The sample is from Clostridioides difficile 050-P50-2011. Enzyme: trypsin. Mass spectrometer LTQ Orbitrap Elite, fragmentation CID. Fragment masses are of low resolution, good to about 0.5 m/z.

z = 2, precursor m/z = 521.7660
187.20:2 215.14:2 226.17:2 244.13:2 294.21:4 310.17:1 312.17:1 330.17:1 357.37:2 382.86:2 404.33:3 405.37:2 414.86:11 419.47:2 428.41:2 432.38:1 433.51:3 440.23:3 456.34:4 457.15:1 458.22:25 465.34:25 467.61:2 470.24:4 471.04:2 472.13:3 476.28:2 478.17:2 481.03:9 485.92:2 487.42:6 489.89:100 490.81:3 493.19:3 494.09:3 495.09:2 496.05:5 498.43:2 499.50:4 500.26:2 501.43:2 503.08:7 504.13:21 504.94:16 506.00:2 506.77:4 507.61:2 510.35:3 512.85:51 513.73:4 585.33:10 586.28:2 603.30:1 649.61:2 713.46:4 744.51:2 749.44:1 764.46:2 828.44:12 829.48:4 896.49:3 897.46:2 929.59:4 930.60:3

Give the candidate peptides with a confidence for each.
#1 ITDKYQM(ox)K [confident]

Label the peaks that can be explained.
precursor-H2O²⁺ at 512.85 | b4 at 458.22 | y7²⁺ at 465.34 | y6 at 828.44 | y6²⁺ at 414.86 | y4 at 585.33 | y2 at 294.21 | y5 at 713.46 | y6 iso1 at 829.48 | y7 at 929.59 | y3-H2O at 404.33 | b7 at 896.49 | b2 at 215.14 | a2 at 187.20 | y4 iso1 at 586.28 | y5²⁺ at 357.37 | b7 iso1 at 897.46 | b6 at 749.44

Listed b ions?
b2, b4, b6 and b7.

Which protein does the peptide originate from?
peptidylprolyl isomerase (KRQ00_000415, A0A9P4D7X8), residues 370 to 377; the same sequence is also encoded elsewhere (other genes: 3).

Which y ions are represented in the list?
y2, y4, y5, y6 and y7.

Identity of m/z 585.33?
At m/z 585.33: y4, corresponding to the last 4 residues (YQMK), charge 1+.